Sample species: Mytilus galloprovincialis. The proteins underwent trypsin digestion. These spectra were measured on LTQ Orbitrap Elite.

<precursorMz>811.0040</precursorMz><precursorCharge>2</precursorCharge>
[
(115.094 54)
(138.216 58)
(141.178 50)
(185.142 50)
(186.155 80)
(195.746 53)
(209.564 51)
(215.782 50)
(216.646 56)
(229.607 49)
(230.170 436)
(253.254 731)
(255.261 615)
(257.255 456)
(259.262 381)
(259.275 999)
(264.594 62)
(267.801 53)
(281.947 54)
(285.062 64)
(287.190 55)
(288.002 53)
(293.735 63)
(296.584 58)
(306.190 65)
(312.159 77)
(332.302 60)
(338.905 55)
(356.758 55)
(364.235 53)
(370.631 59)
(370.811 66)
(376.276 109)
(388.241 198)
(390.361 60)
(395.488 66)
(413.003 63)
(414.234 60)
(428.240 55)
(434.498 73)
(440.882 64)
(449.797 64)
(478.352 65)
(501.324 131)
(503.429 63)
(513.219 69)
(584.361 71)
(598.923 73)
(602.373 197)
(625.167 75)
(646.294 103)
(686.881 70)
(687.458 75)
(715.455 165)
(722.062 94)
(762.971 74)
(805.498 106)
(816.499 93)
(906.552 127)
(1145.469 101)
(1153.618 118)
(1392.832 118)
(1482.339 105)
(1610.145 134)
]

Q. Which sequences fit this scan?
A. [TMT6plex]-GTLTLTTSQLK[TMT6plex] (99%)

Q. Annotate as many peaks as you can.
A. 376.276 is y1 | 805.498 is y5 | 906.552 is y6 | 287.190 is b1 | 388.241 is b2 | 501.324 is b3 | 602.373 is b4 | 715.455 is b5 | 816.499 is b6 | 584.361 is b4-H2O | 687.458 is a5 | 230.170 is intact tag

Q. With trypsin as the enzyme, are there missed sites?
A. No.